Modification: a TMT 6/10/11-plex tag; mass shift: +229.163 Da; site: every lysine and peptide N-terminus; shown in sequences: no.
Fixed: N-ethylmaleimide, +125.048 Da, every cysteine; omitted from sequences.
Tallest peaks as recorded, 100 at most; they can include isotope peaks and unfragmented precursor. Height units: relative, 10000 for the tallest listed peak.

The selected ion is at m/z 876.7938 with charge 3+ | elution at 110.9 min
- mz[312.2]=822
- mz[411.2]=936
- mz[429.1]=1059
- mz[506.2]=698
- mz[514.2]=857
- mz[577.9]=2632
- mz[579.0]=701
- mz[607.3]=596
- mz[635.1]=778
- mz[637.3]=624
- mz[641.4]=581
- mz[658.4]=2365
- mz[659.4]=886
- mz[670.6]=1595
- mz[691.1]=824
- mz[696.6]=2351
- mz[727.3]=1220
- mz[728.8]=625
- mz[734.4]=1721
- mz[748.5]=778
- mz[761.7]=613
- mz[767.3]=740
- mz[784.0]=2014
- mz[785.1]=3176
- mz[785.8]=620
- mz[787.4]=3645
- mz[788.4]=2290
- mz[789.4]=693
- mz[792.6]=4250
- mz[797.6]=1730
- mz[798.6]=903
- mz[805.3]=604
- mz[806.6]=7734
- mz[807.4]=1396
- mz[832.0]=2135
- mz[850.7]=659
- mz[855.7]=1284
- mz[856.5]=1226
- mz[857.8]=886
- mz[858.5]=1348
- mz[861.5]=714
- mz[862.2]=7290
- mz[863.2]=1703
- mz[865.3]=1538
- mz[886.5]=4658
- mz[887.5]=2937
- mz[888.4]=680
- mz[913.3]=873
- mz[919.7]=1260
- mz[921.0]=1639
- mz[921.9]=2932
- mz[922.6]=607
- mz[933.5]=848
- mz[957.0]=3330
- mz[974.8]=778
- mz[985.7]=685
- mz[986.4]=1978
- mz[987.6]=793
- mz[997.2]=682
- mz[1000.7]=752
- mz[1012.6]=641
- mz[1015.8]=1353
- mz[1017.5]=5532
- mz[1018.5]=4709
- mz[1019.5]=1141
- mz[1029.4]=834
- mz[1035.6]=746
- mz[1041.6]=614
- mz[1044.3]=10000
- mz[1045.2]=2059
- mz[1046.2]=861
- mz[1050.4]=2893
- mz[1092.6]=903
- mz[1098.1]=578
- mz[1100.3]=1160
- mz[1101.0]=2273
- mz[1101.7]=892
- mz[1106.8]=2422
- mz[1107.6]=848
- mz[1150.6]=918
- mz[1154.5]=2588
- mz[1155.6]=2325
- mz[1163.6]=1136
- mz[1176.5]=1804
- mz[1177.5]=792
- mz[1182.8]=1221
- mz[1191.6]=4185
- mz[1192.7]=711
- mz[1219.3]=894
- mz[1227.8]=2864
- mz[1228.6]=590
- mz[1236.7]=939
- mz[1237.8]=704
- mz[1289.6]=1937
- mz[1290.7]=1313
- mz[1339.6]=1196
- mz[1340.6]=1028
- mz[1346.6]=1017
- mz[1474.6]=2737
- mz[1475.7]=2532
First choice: CTVIGGSGFLGQHMVEQLLER - 99%
Calculated mass: 2627.3403 Da; Precursor mass error: +7.3 ppm; Explained intensity: 40%; Cleavages seen: 13 of 20; Organism: Mus musculus; Precursor neutral mass: 2627.360 Da
What each peak is: 806.6 -> b13++ | 1017.5 -> y8 | 886.5 -> y7 | 787.4 -> y6 | 887.5 -> y7 M+1 | 921.9 -> b15++ | 1227.8 -> b20++ | 1474.6 -> b12 | 577.9 -> y9++ | 1154.5 -> y9 | 1475.7 -> b12 M+1 | 1106.8 -> b18++ | 658.4 -> y5 | 1155.6 -> y9 M+1 | 788.4 -> y6 M+1 | 986.4 -> y18++ or b16++ | 1289.6 -> b10 | 1176.5 -> b9 | 670.6 -> y11++ | 1290.7 -> b10 M+1 | 727.3 -> y12++ | 1339.6 -> y11 | 1163.6 -> b19++ | 1340.6 -> y11 M+1 | 1346.6 -> b11 | 659.4 -> y5 M+1 | 1029.4 -> b8 | 1177.5 -> b9 M+1 | 1035.6 -> y19++ | 728.8 -> b12-H2O++

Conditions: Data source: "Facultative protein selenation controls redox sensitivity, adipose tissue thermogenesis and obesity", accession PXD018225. The sample material stems from Mus musculus. Proteins were subjected to digestion with trypsin. Tandem mass spectra were obtained on LTQ Orbitrap Velos by means of CID fragmentation. Expect fragment mass errors of up to 0.5 m/z.